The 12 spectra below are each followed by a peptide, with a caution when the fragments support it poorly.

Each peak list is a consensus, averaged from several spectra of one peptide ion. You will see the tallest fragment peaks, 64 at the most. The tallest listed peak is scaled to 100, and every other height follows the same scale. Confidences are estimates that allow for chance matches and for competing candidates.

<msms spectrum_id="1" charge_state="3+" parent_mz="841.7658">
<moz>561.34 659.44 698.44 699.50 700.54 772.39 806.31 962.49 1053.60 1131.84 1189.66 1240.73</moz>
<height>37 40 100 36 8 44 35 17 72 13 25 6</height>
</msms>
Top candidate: (+229.16)-WAATLGGGEDPWLLEHADLSR, 90%
Molecular formula: C111[13C]4H172N29[15N]O34
Peak annotations:
561.34: y5
659.44: b4
698.44: y6
699.50: y6 13C
772.39: b5
1053.60: y9
1131.84: b19++

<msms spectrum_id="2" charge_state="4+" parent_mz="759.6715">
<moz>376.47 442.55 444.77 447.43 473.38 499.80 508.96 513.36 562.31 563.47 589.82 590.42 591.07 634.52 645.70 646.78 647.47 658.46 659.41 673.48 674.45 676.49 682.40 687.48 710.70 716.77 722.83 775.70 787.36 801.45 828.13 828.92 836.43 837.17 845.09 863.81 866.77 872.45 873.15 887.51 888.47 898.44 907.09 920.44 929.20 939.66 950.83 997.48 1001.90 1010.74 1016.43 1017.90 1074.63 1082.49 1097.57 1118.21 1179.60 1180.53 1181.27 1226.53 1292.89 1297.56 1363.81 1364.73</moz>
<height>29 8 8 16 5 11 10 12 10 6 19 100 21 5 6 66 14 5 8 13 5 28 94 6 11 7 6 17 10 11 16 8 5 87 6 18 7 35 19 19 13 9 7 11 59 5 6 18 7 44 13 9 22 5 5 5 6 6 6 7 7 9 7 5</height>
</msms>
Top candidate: (+229.16)-LVAC(+57.02)QSQYLAPAEAFGVLLVNDAK(+229.16), 99%
Molecular formula: C132[13C]8H225N31[15N]2O39S
Peak annotations:
376.47: y1
442.55: b2
444.77: y6++ or b6++
447.43: y2
508.96: b7++
513.36: b3
562.31: y3
590.42: b8++
658.46: y4-H2O
659.41: y4-NH3
673.48: b4
674.45: b4 13C
676.49: y4
682.40: b10++
775.70: y5
801.45: b5
828.13: y14-H2O++
837.17: y14++
863.81: y15-H2O++
866.77: b14++
872.45: y15++
929.20: y16++
1010.74: y17++
1016.43: b7
1074.63: b18++ or y18++
1118.21: y19++
1179.60: b8
1292.89: b9
1297.56: y22++
1363.81: b10
1364.73: b10 13C

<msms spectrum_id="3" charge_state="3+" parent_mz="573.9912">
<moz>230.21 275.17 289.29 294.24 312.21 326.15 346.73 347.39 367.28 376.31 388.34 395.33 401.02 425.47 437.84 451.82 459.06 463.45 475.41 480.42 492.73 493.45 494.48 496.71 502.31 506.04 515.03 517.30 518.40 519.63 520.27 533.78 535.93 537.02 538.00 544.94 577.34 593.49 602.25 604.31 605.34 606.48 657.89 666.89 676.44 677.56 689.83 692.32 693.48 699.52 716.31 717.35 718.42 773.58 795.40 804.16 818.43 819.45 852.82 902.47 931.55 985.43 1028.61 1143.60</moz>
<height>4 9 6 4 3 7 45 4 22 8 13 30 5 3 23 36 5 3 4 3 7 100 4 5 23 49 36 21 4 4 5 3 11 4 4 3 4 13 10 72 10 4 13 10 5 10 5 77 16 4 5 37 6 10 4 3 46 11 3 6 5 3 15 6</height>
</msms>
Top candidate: (+229.16)-HPLDPLTISEVNR, 99%
Molecular formula: C73[13C]4H127N20[15N]O23
Peak annotations:
346.73: b4++
367.28: b1
388.34: y3
395.33: b5++
451.82: b6++
493.45: b7-H2O++
502.31: b7++
506.04: y9-H2O++
515.03: y9++
517.30: y4
518.40: y4 13C
577.34: b3
593.49: b9-H2O++
602.25: b9++
604.31: y5
605.34: y5 13C
657.89: b10-H2O++
666.89: b10++
677.56: y12++
692.32: b4
693.48: b4 13C
717.35: y6
718.42: y6 13C
773.58: b12++
818.43: y7
819.45: y7 13C
902.47: b6
931.55: y8
1028.61: y9
1143.60: y10

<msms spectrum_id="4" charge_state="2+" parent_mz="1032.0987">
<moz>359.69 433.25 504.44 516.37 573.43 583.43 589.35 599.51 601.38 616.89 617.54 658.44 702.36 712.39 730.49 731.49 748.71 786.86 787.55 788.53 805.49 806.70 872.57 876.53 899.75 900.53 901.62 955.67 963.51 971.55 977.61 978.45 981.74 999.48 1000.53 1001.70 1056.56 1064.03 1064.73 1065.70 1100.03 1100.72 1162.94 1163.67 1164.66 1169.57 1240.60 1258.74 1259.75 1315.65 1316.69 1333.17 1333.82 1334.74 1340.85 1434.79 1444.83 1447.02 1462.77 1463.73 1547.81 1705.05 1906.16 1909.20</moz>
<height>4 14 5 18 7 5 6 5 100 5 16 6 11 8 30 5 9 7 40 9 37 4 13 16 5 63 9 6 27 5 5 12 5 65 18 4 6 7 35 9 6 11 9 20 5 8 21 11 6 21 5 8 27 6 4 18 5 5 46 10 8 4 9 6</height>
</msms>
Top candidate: (+229.16)-GTQTLGLVTSAGFPAGK(+229.16), 99%
Molecular formula: C87[13C]8H157N21[15N]2O27
Peak annotations:
433.25: y2
504.44: y3
516.37: b3
573.43: y10-H2O++
583.43: y4-H2O
589.35: a4
599.51: b4-H2O
601.38: y4
617.54: b4
702.36: a5
712.39: b5-H2O
730.49: b5
748.71: y5
787.55: b6
788.53: b6 13C
805.49: y6
872.57: a7
876.53: y7
900.53: b7
901.62: b7 13C
963.51: y8
971.55: a8
981.74: b8-H2O
999.48: b8
1000.53: b8 13C
1064.73: y9
1065.70: y9 13C
1100.72: b9
1163.67: y10
1164.66: y10 13C
1169.57: b10-H2O
1240.60: b11-H2O
1258.74: b11
1315.65: b12
1333.82: y12
1334.74: y12 13C
1434.79: a13
1444.83: b13-H2O
1447.02: y13
1462.77: b13
1463.73: b13 13C
1547.81: y14

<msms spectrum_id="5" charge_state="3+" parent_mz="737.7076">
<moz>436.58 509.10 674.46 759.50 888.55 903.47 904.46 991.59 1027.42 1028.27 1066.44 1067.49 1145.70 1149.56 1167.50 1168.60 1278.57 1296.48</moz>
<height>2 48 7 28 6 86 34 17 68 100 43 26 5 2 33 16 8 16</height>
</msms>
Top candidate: (+229.16)-K(+229.16)AQEETYGSSGYGYGR, 90%
Molecular formula: C91[13C]8H149N23[15N]2O32
Peak annotations:
674.46: b8-H2O++
759.50: y7
903.47: y9
904.46: y9 13C
1066.44: y10
1067.49: y10 13C
1145.70: b6
1149.56: y11-H2O
1167.50: y11
1168.60: y11 13C
1278.57: y12-H2O
1296.48: y12

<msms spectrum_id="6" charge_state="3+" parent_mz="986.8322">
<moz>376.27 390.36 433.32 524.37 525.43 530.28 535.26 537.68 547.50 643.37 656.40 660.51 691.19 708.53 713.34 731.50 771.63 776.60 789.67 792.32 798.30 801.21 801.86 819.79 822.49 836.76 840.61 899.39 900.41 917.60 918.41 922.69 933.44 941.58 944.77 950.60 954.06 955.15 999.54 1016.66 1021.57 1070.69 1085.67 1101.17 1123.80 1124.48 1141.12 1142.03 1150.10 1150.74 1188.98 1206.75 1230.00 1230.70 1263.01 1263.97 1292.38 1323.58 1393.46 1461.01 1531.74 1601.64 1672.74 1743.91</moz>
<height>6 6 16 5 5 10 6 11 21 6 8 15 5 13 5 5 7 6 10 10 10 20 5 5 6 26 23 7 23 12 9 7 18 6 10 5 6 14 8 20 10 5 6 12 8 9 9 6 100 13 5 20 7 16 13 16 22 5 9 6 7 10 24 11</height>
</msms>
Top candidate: (+229.16)-C(+57.02)FGFVNFENADAAAQAVQELNGK(+229.16), 99%
Molecular formula: C125[13C]8H202N32[15N]2O40S
Peak annotations:
376.27: y1
390.36: b1
433.32: y2
530.28: y3-NH3
547.50: y3
660.51: y4
708.53: b10++
771.63: y5-H2O
789.67: y5
822.49: b5-H2O
840.61: b5
917.60: y6
918.41: y6 13C
999.54: y7-NH3
1016.66: y7
1021.57: b17++
1070.69: y8-NH3
1085.67: b18++
1141.12: b19-H2O++
1150.10: b19++
1206.75: b20++
1230.70: b8
1263.97: b21++
1292.38: b22++
1601.64: b12
1672.74: b13
1743.91: b14

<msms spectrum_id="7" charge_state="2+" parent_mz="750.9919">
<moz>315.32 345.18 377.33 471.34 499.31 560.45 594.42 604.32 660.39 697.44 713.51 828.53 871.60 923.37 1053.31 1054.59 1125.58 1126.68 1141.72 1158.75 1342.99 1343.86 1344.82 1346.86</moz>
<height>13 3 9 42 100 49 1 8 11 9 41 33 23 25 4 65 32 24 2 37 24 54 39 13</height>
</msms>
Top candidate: (+229.16)-IGVIESLLAK(+229.16), 99%
Molecular formula: C64[13C]8H127N13[15N]2O18
Peak annotations:
315.32: a1
471.34: a3
499.31: b3
560.45: y3
594.42: b4-H2O
828.53: b6
871.60: y6-H2O
1054.59: b8
1125.58: b9
1126.68: b9 13C
1141.72: y9-NH3
1158.75: y9

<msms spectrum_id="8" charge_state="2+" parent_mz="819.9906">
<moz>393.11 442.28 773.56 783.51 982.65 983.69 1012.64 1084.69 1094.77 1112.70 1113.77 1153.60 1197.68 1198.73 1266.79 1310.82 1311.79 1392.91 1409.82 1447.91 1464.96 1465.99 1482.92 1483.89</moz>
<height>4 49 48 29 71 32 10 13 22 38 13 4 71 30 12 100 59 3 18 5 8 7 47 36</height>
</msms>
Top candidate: (+229.16)-VLNTGSPITVPVGR, 90%
Molecular formula: C70[13C]4H128N19[15N]O21; Source protein: ATP synthase subunit beta, mitochondrial (ATPB, P19023); Organism: Zea mays
Peak annotations:
442.28: b2
773.56: a6
783.51: b6-H2O
982.65: y10
983.69: y10 13C
1084.69: a9
1094.77: b9-H2O
1112.70: b9
1113.77: b9 13C
1197.68: y12
1198.73: y12 13C
1310.82: y13
1311.79: y13 13C
1447.91: b13-NH3
1464.96: b13
1465.99: b13 13C

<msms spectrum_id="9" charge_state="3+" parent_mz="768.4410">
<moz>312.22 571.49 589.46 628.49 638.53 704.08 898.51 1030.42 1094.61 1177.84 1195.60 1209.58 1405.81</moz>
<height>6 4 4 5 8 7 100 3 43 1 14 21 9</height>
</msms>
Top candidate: (+229.16)-DLIGAAQPITPVM(+15.99)LDFK(+229.16), 90%
Molecular formula: C100[13C]8H177N21[15N]2O29S
Peak annotations:
571.49: b3
589.46: y8-H2O++
628.49: b4
638.53: y3
898.51: y5 or b7
1094.61: y7
1195.60: y8
1209.58: b10
1405.81: y10 or b12

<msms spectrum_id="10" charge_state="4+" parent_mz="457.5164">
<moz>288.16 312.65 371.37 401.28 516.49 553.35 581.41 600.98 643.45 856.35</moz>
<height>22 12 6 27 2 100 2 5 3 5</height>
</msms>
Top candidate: (+229.16)-AHIPHAPDVASTLLR, 60% or none of these, 40%
Peak annotations:
288.16: y2
312.65: b7-H2O+++
371.37: y7-H2O++
401.28: y3
581.41: y11-H2O++
643.45: y6-NH3
856.35: b6

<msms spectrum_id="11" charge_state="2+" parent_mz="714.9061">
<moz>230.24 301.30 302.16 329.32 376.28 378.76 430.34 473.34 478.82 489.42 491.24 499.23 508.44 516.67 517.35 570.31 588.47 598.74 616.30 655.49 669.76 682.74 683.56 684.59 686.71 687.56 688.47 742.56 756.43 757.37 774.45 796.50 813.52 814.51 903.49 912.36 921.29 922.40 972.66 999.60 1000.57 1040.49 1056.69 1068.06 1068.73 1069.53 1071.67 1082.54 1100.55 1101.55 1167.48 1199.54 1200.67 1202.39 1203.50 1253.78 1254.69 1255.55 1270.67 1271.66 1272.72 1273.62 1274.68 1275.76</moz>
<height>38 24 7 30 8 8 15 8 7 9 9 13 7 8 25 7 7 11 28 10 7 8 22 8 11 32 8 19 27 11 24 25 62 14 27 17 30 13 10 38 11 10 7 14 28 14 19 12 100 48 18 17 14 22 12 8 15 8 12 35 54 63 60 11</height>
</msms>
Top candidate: (+229.16)-VTSVASFFVSR, 99%
Molecular formula: C63[13C]4H106N15[15N]O18
Peak annotations:
301.30: a1
329.32: b1
430.34: b2
489.42: a3
491.24: y4-NH3 or y9-H2O++
499.23: b3-H2O
508.44: y4
517.35: b3
588.47: a4
616.30: b4
655.49: y5
687.56: b5
688.47: b5 13C
742.56: y6
756.43: b6-H2O
757.37: b6-H2O 13C
774.45: b6
796.50: y7-NH3
813.52: y7
814.51: y7 13C
903.49: b7-H2O
912.36: y8
999.60: y9
1000.57: y9 13C
1068.73: b8
1082.54: y10-H2O
1100.55: y10
1101.55: y10 13C
1254.69: b10
1255.55: b10 13C

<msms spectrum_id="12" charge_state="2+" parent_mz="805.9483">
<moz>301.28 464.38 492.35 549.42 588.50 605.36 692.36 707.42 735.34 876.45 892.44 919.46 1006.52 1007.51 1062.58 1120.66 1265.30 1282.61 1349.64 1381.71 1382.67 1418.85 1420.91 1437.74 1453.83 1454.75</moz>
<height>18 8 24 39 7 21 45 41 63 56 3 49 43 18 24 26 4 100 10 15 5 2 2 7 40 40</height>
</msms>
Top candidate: (+229.16)-VYGWAISPFVSR, 99%
Molecular formula: C75[13C]4H116N17[15N]O18; Source protein: Glutathione S-transferase 4 (GST4, P46420); Organism: Zea mays
Peak annotations:
301.28: a1
464.38: a2
492.35: b2
549.42: b3
605.36: y5
692.36: y6
707.42: a4
735.34: b4
876.45: y8
919.46: b6
1006.52: b7
1007.51: b7 13C
1062.58: y9
1282.61: y11
1349.64: b10
1418.85: b11-H2O

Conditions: Taxon: Zea mays. Fragmentation method: CID. MS2 resolution: low (0.5 m/z tolerance).